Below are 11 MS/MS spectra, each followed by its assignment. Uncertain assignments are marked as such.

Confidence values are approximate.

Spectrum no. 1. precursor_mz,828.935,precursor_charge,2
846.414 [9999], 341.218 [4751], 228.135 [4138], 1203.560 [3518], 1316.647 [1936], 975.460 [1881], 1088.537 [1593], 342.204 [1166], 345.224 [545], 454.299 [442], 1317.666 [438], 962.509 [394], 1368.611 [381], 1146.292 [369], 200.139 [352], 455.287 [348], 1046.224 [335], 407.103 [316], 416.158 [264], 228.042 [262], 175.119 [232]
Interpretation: (carb)-AILLDLEPGTMDAVR
Assignment confidence: good
Order not shown by the fragments: A1-I2, P8-D12, A13-V14
Fragment ions:
846.414 [9999] y8, 341.218 [4751] b3, 228.135 [4138] b2, 1203.560 [3518] y11, 1316.647 [1936] y12, 975.460 [1881] y9, 1088.537 [1593] y10, 342.204 [1166] int. LLD, 345.224 [545] y3, 454.299 [442] b4, 1317.666 [438] ?, 962.509 [394] ?, 1368.611 [381] ?, 1146.292 [369] ?, 200.139 [352] a2, 455.287 [348] int. ILLD, 1046.224 [335] ?, 407.103 [316] ?, 416.158 [264] ?, 228.042 [262] ?, 175.119 [232] y1

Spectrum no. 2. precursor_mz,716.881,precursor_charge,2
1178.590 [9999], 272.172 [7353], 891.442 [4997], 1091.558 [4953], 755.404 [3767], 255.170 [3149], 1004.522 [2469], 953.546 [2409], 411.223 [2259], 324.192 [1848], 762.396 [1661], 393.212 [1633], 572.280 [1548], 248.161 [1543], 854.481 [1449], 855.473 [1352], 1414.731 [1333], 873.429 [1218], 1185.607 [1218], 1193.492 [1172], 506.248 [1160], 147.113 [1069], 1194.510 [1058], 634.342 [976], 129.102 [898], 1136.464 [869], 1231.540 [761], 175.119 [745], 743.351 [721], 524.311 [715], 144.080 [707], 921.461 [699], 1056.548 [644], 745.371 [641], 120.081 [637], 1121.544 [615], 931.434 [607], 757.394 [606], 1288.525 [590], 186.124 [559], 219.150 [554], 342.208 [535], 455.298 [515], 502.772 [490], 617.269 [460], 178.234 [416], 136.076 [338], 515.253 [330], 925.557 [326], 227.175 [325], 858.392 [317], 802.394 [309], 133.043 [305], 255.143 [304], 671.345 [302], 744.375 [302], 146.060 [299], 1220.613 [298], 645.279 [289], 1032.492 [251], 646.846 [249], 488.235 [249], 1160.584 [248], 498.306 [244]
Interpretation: (fo)-IISSIEQKEETK
Assignment confidence: good
Order not shown by the fragments: I1-I2
Fragment ions:
1178.590 [9999] y10, 272.172 [7353] ?, 891.442 [4997] y7, 1091.558 [4953] y9, 755.404 [3767] ?, 255.170 [3149] b2, 1004.522 [2469] y8, 953.546 [2409] ?, 411.223 [2259] b4-H2O, 324.192 [1848] b3-H2O, 762.396 [1661] y6, 393.212 [1633] ?, 572.280 [1548] ?, 248.161 [1543] y2, 854.481 [1449] ?, 855.473 [1352] ?, 1414.731 [1333] ?, 873.429 [1218] y7-H2O, 1185.607 [1218] b10, 1193.492 [1172] ?, 506.248 [1160] y4, 147.113 [1069] y1, 1194.510 [1058] ?, 634.342 [976] y5, 129.102 [898] y1-H2O, 1136.464 [869] ?, 1231.540 [761] ?, 175.119 [745] ?, 743.351 [721] ?, 524.311 [715] b5-H2O, 144.080 [707] ?, 921.461 [699] ?, 1056.548 [644] b9, 745.371 [641] y6-NH3, 120.081 [637] ?, 1121.544 [615] ?, 931.434 [607] ?, 757.394 [606] ?, 1288.525 [590] ?, 186.124 [559] ?, 219.150 [554] ?, 342.208 [535] b3, 455.298 [515] ?, 502.772 [490] y8^2, 617.269 [460] ?, 178.234 [416] ?, 136.076 [338] ?, 515.253 [330] ?, 925.557 [326] ?, 227.175 [325] a2, 858.392 [317] ?, 802.394 [309] ?, 133.043 [305] ?, 255.143 [304] ?, 671.345 [302] ?, 744.375 [302] y6-H2O, 146.060 [299] ?, 1220.613 [298] ?, 645.279 [289] ?, 1032.492 [251] ?, 646.846 [249] ?, 488.235 [249] y4-H2O, 1160.584 [248] y10-H2O, 498.306 [244] ?

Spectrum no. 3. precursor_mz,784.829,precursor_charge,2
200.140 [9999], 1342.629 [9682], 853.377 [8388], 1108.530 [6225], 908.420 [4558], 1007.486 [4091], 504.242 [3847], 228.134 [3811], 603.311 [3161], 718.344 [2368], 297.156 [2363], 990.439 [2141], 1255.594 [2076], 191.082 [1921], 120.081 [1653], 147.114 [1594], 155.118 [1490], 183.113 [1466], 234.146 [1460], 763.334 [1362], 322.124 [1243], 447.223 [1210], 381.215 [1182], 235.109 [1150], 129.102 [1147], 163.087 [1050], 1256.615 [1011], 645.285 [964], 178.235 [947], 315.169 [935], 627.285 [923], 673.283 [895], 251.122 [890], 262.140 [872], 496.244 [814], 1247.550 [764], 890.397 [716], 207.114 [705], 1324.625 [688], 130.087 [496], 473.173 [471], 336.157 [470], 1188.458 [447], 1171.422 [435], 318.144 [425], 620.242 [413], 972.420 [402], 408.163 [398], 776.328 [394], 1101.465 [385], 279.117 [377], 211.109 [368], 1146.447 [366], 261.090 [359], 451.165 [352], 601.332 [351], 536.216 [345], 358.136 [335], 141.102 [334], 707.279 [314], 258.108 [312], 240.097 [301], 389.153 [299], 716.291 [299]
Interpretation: (carb)-FMEQHPEMDFSK
Assignment confidence: good
Order not shown by the fragments: P6-E7
Fragment ions:
200.140 [9999] ?, 1342.629 [9682] ?, 853.377 [8388] y7, 1108.530 [6225] ?, 908.420 [4558] ?, 1007.486 [4091] ?, 504.242 [3847] ?, 228.134 [3811] ?, 603.311 [3161] ?, 718.344 [2368] ?, 297.156 [2363] ?, 990.439 [2141] y8, 1255.594 [2076] ?, 191.082 [1921] b1, 120.081 [1653] imm F, 147.114 [1594] y1, 155.118 [1490] ?, 183.113 [1466] ?, 234.146 [1460] y2, 763.334 [1362] ?, 322.124 [1243] b2, 447.223 [1210] ?, 381.215 [1182] y3, 235.109 [1150] ?, 129.102 [1147] y1-H2O, 163.087 [1050] a1, 1256.615 [1011] ?, 645.285 [964] ?, 178.235 [947] ?, 315.169 [935] ?, 627.285 [923] y5, 673.283 [895] ?, 251.122 [890] ?, 262.140 [872] ?, 496.244 [814] y4, 1247.550 [764] y10, 890.397 [716] ?, 207.114 [705] ?, 1324.625 [688] ?, 130.087 [496] y1-NH3, 473.173 [471] int. PEMD, 336.157 [470] ?, 1188.458 [447] b9, 1171.422 [435] b9-NH3, 318.144 [425] ?, 620.242 [413] int. PEMDF, 972.420 [402] y8-H2O, 408.163 [398] ?, 776.328 [394] prec-NH3^2, 1101.465 [385] y9-NH3, 279.117 [377] ?, 211.109 [368] ?, 1146.447 [366] ?, 261.090 [359] ?, 451.165 [352] b3, 601.332 [351] ?, 536.216 [345] ?, 358.136 [335] ?, 141.102 [334] ?, 707.279 [314] int. PEMDFS, 258.108 [312] ?, 240.097 [301] ?, 389.153 [299] int. MEQ, 716.291 [299] b5

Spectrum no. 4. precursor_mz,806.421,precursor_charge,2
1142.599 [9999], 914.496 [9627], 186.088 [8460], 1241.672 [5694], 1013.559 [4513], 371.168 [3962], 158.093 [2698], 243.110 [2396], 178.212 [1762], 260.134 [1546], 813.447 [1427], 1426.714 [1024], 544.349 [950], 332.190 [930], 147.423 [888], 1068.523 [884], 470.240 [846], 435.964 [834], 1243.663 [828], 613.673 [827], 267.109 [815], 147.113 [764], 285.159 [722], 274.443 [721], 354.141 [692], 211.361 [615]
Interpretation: NAGQVEVTNDGAT(-h2o)ILK
Assignment confidence: tentative
Close rivals: NAGQVEVTND(-h2o)GATILK, tentative
From protein: T-complex protein 1 subunit beta (LOC113508363, A0A7E5X1U5)
Fragment ions (top candidate):
1142.599 [9999] y11, 914.496 [9627] y9, 186.088 [8460] b2, 1241.672 [5694] y12, 1013.559 [4513] y10, 371.168 [3962] b4, 158.093 [2698] a2, 243.110 [2396] b3, 178.212 [1762] ?, 260.134 [1546] ?, 813.447 [1427] y8, 1426.714 [1024] ?, 544.349 [950] ?, 332.190 [930] ?, 147.423 [888] ?, 1068.523 [884] ?, 470.240 [846] b5, 435.964 [834] ?, 1243.663 [828] ?, 613.673 [827] ?, 267.109 [815] ?, 147.113 [764] y1, 285.159 [722] int. GQV, 274.443 [721] ?, 354.141 [692] b4-NH3, 211.361 [615] ?

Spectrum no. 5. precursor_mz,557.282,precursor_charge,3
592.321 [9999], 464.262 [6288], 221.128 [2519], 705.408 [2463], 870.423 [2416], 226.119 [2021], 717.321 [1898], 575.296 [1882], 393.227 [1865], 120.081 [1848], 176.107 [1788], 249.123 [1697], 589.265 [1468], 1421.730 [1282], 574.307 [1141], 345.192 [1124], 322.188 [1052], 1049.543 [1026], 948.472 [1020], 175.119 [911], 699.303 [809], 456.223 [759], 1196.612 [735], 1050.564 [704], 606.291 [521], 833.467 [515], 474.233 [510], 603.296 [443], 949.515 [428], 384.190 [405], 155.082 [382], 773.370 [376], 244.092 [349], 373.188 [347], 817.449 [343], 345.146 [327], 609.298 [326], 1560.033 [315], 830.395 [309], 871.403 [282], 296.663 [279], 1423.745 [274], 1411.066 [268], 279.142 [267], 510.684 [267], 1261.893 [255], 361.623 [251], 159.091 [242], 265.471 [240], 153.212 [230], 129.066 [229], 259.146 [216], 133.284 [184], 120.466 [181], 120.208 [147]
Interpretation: FTPGAFTN(deam)QIQAAFR
Assignment confidence: good
Order not shown by the fragments: F1-T2, P3-A5
Fragment ions:
592.321 [9999] y5, 464.262 [6288] y4, 221.128 [2519] a2, 705.408 [2463] y6, 870.423 [2416] ?, 226.119 [2021] int. PGA, 717.321 [1898] ?, 575.296 [1882] y5-NH3, 393.227 [1865] y3, 120.081 [1848] imm F, 176.107 [1788] ?, 249.123 [1697] b2, 589.265 [1468] int. PGAFTN(deam), 1421.730 [1282] y13, 574.307 [1141] ?, 345.192 [1124] ?, 322.188 [1052] y2, 1049.543 [1026] y9, 948.472 [1020] y8, 175.119 [911] y1, 699.303 [809] ?, 456.223 [759] b5-H2O, 1196.612 [735] y10, 1050.564 [704] ?, 606.291 [521] ?, 833.467 [515] y7, 474.233 [510] b5, 603.296 [443] b6-H2O, 949.515 [428] ?, 384.190 [405] ?, 155.082 [382] int. PG, 773.370 [376] ?, 244.092 [349] int. N(deam)Q, 373.188 [347] int. PGAF, 817.449 [343] ?, 345.146 [327] ?, 609.298 [326] ?, 1560.033 [315] ?, 830.395 [309] ?, 871.403 [282] ?, 296.663 [279] y5^2, 1423.745 [274] ?, 1411.066 [268] ?, 279.142 [267] ?, 510.684 [267] ?, 1261.893 [255] ?, 361.623 [251] ?, 159.091 [242] ?, 265.471 [240] ?, 153.212 [230] ?, 129.066 [229] int. GA, 259.146 [216] ?, 133.284 [184] ?, 120.466 [181] ?, 120.208 [147] ?

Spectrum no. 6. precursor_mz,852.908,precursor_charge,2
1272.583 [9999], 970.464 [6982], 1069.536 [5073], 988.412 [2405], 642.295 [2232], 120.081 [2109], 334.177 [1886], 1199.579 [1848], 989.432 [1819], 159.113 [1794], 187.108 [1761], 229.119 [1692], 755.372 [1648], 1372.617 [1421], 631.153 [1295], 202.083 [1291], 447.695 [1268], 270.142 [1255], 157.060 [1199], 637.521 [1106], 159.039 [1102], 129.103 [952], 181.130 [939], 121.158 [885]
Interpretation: SVFVGNIPYEATEEK, carrying a sodium ion in place of a proton (+21.982 Da) at an undetermined site
Assignment confidence: tentative
Fragment ions:
1272.583 [9999] y11, 970.464 [6982] ?, 1069.536 [5073] ?, 988.412 [2405] y8, 642.295 [2232] ?, 120.081 [2109] imm F, 334.177 [1886] b3, 1199.579 [1848] b11, 989.432 [1819] ?, 159.113 [1794] a2, 187.108 [1761] b2, 229.119 [1692] ?, 755.372 [1648] ?, 1372.617 [1421] ?, 631.153 [1295] ?, 202.083 [1291] ?, 447.695 [1268] ?, 270.142 [1255] ?, 157.060 [1199] ?, 637.521 [1106] ?, 159.039 [1102] ?, 129.103 [952] y1-H2O, 181.130 [939] ?, 121.158 [885] ?

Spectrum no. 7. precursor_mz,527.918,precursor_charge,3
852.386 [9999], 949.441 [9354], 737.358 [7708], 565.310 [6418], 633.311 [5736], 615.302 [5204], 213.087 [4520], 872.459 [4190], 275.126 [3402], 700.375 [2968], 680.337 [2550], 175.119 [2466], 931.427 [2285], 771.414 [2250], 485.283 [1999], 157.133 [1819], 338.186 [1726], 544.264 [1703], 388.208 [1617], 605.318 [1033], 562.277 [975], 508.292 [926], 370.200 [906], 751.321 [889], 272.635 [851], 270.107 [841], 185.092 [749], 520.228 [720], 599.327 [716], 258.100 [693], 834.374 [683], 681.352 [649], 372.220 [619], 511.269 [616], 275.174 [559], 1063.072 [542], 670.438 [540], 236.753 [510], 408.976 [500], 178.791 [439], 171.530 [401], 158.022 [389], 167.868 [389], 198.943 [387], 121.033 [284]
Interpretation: HHISSAPDGN(deam)GGLYR
Assignment confidence: firm
From protein: UDP-N-acetylglucosamine diphosphorylase (LOC113492262, A0A7E5VB32)
Order not shown by the fragments: G12-L13
Fragment ions:
852.386 [9999] y8, 949.441 [9354] y9, 737.358 [7708] y7, 565.310 [6418] y5, 633.311 [5736] b6, 615.302 [5204] b6-H2O, 213.087 [4520] int. PD, 872.459 [4190] ?, 275.126 [3402] b2, 700.375 [2968] ?, 680.337 [2550] y6, 175.119 [2466] y1, 931.427 [2285] y9-H2O, 771.414 [2250] ?, 485.283 [1999] ?, 157.133 [1819] ?, 338.186 [1726] y2, 544.264 [1703] b5-H2O, 388.208 [1617] b3, 605.318 [1033] a6, 562.277 [975] b5, 508.292 [926] y4, 370.200 [906] b3-H2O, 751.321 [889] ?, 272.635 [851] b5-H2O^2, 270.107 [841] int. PDG, 185.092 [749] int. PD-CO, 520.228 [720] ?, 599.327 [716] ?, 258.100 [693] ?, 834.374 [683] y8-H2O, 681.352 [649] ?, 372.220 [619] ?, 511.269 [616] ?, 275.174 [559] ?, 1063.072 [542] ?, 670.438 [540] ?, 236.753 [510] ?, 408.976 [500] ?, 178.791 [439] ?, 171.530 [401] ?, 158.022 [389] ?, 167.868 [389] ?, 198.943 [387] ?, 121.033 [284] ?

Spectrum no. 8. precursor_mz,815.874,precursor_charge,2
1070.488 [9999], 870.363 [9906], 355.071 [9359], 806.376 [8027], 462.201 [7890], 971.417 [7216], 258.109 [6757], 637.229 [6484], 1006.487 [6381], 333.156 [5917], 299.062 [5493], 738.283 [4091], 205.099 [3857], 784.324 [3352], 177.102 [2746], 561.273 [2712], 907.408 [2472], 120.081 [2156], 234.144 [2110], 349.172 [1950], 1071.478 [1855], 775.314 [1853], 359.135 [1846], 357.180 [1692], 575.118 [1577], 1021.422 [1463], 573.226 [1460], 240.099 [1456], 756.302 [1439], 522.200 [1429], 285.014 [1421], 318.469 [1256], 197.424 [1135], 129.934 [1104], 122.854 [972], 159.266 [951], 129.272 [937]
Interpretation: GFQEVVTPNM(ox)YN(deam)SK
Assignment confidence: good
Close rivals: GFQEVVTPN(deam)M(ox)YNSK, speculative
Order not shown by the fragments: G1-F2, P8-Y11, S13-K14
Fragment ions (top candidate):
1070.488 [9999] y9, 870.363 [9906] y7, 355.071 [9359] ?, 806.376 [8027] y7-CH4SO, 462.201 [7890] b4, 971.417 [7216] y8, 258.109 [6757] int. QE, 637.229 [6484] int. PNM(ox)YN(deam), 1006.487 [6381] y9-CH4SO, 333.156 [5917] b3, 299.062 [5493] ?, 738.283 [4091] ?, 205.099 [3857] b2, 784.324 [3352] ?, 177.102 [2746] a2, 561.273 [2712] b5, 907.408 [2472] ?, 120.081 [2156] imm F, 234.144 [2110] y2, 349.172 [1950] y3, 1071.478 [1855] ?, 775.314 [1853] ?, 359.135 [1846] ?, 357.180 [1692] int. QEV, 575.118 [1577] ?, 1021.422 [1463] ?, 573.226 [1460] ?, 240.099 [1456] int. QE-H2O, 756.302 [1439] y6-NH3, 522.200 [1429] int. PNM(ox)Y, 285.014 [1421] ?, 318.469 [1256] ?, 197.424 [1135] ?, 129.934 [1104] ?, 122.854 [972] ?, 159.266 [951] ?, 129.272 [937] ?

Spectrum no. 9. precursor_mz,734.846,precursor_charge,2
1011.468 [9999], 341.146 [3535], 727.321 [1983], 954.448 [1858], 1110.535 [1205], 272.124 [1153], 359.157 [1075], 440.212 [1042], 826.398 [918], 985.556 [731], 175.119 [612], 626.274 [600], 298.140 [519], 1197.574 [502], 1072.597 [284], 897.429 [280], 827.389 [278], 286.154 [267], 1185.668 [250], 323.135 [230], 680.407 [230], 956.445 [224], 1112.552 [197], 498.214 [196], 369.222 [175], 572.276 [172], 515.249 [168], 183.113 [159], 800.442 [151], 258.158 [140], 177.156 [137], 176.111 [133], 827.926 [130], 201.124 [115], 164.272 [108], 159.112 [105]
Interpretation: (carb)-DLSVGGAVTQC(cam)YR
Assignment confidence: good
Order not shown by the fragments: D1-L2, C11-Y12
Fragment ions:
1011.468 [9999] y9, 341.146 [3535] b3-H2O, 727.321 [1983] y5, 954.448 [1858] y8, 1110.535 [1205] y10, 272.124 [1153] b2, 359.157 [1075] b3, 440.212 [1042] b4-H2O, 826.398 [918] y6, 985.556 [731] ?, 175.119 [612] y1, 626.274 [600] y4, 298.140 [519] ?, 1197.574 [502] y11, 1072.597 [284] ?, 897.429 [280] y7, 827.389 [278] ?, 286.154 [267] ?, 1185.668 [250] ?, 323.135 [230] ?, 680.407 [230] ?, 956.445 [224] ?, 1112.552 [197] ?, 498.214 [196] y3, 369.222 [175] ?, 572.276 [172] b6, 515.249 [168] b5, 183.113 [159] int. LS-H2O, 800.442 [151] ?, 258.158 [140] ?, 177.156 [137] ?, 176.111 [133] ?, 827.926 [130] ?, 201.124 [115] int. LS, 164.272 [108] ?, 159.112 [105] ?

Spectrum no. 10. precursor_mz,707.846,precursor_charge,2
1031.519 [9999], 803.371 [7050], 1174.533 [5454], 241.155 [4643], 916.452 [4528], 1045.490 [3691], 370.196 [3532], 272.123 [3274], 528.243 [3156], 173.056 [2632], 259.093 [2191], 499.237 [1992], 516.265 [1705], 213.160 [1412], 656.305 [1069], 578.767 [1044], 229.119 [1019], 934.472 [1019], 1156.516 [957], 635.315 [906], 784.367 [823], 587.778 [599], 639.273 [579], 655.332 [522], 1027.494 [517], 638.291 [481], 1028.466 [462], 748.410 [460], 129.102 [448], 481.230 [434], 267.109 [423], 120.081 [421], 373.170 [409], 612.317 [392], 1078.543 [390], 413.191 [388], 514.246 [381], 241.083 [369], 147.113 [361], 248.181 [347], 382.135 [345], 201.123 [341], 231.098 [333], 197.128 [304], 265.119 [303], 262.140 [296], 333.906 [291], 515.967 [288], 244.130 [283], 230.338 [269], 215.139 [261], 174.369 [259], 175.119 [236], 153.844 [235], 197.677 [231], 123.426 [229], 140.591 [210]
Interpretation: (fo)-LVEEIFQHEDK
Assignment confidence: fair
Fragment ions:
1031.519 [9999] ?, 803.371 [7050] y6, 1174.533 [5454] y9, 241.155 [4643] b2, 916.452 [4528] y7, 1045.490 [3691] y8, 370.196 [3532] b3, 272.123 [3274] ?, 528.243 [3156] y4, 173.056 [2632] ?, 259.093 [2191] int. EE, 499.237 [1992] b4, 516.265 [1705] ?, 213.160 [1412] a2, 656.305 [1069] y5, 578.767 [1044] y9-H2O^2, 229.119 [1019] int. VE, 934.472 [1019] ?, 1156.516 [957] y9-H2O, 635.315 [906] ?, 784.367 [823] ?, 587.778 [599] y9^2, 639.273 [579] y5-NH3, 655.332 [522] ?, 1027.494 [517] y8-H2O, 638.291 [481] y5-H2O, 1028.466 [462] y8-NH3, 748.410 [460] ?, 129.102 [448] y1-H2O, 481.230 [434] b4-H2O, 267.109 [423] int. HE, 120.081 [421] imm F, 373.170 [409] y3-H2O, 612.317 [392] b5, 1078.543 [390] ?, 413.191 [388] int. FQH, 514.246 [381] y8-H2O^2, 241.083 [369] int. EE-H2O, 147.113 [361] y1, 248.181 [347] ?, 382.135 [345] int. HED, 201.123 [341] int. VE-CO, 231.098 [333] int. EE-CO, 197.128 [304] ?, 265.119 [303] ?, 262.140 [296] y2, 333.906 [291] ?, 515.967 [288] ?, 244.130 [283] y2-H2O, 230.338 [269] ?, 215.139 [261] ?, 174.369 [259] ?, 175.119 [236] ?, 153.844 [235] ?, 197.677 [231] ?, 123.426 [229] ?, 140.591 [210] ?

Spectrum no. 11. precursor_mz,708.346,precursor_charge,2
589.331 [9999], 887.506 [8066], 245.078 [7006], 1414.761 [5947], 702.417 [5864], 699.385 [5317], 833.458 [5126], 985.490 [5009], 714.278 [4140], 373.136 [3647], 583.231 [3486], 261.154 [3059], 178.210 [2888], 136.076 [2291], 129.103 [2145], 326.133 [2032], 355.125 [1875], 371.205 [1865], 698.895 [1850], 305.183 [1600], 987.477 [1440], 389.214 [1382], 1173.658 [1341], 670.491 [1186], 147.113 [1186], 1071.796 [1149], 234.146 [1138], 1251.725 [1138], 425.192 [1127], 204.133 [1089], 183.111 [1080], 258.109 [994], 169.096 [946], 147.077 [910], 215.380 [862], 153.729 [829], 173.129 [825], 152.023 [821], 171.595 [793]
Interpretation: (pyro)-EVDEQMLSIQNK
Assignment confidence: fair
Fragment ions:
589.331 [9999] y5, 887.506 [8066] ?, 245.078 [7006] ?, 1414.761 [5947] ?, 702.417 [5864] y6, 699.385 [5317] ?, 833.458 [5126] y7, 985.490 [5009] ?, 714.278 [4140] b6, 373.136 [3647] int. DEQ, 583.231 [3486] b5, 261.154 [3059] y2, 178.210 [2888] ?, 136.076 [2291] ?, 129.103 [2145] y1-H2O, 326.133 [2032] b3, 355.125 [1875] int. DEQ-H2O, 371.205 [1865] y3-H2O, 698.895 [1850] ?, 305.183 [1600] ?, 987.477 [1440] ?, 389.214 [1382] y3, 1173.658 [1341] ?, 670.491 [1186] ?, 147.113 [1186] y1, 1071.796 [1149] ?, 234.146 [1138] ?, 1251.725 [1138] ?, 425.192 [1127] ?, 204.133 [1089] ?, 183.111 [1080] a2, 258.109 [994] ?, 169.096 [946] ?, 147.077 [910] ?, 215.380 [862] ?, 153.729 [829] ?, 173.129 [825] ?, 152.023 [821] ?, 171.595 [793] ?

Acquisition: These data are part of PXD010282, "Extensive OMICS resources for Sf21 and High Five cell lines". The study covers Spodoptera frugiperda and Trichoplusia ni. Digestion: trypsin. Processing: isotope clusters collapsed and converted to charge 1; other peaks left as measured.